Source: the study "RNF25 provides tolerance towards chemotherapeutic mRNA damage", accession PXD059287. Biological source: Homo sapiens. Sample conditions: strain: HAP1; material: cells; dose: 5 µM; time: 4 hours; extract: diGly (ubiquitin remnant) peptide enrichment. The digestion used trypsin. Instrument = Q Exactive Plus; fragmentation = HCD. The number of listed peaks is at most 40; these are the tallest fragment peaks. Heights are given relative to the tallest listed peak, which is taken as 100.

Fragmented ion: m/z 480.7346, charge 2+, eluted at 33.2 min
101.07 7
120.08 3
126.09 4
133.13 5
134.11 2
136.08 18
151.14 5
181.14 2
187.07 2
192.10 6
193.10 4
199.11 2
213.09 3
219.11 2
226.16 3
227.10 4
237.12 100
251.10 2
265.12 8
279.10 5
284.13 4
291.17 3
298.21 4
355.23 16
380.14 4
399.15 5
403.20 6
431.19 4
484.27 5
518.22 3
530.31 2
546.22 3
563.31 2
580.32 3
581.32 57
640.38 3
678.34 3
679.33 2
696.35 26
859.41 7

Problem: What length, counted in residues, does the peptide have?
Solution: Its length is 8 residues.

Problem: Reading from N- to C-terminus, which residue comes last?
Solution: It is lysine (K).

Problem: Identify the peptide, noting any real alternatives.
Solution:
1) TYDPEGFK(+4), 99%

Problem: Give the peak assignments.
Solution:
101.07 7 none
120.08 3 immonium F
126.09 4 none
133.13 5 y1-18
134.11 2 y1-17
136.08 18 immonium Y
151.14 5 y1
181.14 2 none
187.07 2 int EG
192.10 6 none
193.10 4 none
199.11 2 int PE-28
213.09 3 int DP
219.11 2 none
226.16 3 none
227.10 4 int PE
237.12 100 a2
251.10 2 int YD-28
265.12 8 b2
279.10 5 int YD
284.13 4 int PEG
291.17 3 y5(2+)
298.21 4 y2
355.23 16 y3
380.14 4 b3
399.15 5 int DPEG
403.20 6 none
431.19 4 int PEGF
484.27 5 y4
518.22 3 none
530.31 2 none
546.22 3 none
563.31 2 y5-18
580.32 3 none
581.32 57 y5
640.38 3 none
678.34 3 y6-18
679.33 2 none
696.35 26 y6
859.41 7 y7

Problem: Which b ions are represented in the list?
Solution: b2 and b3.

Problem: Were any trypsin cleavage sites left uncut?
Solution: It has none.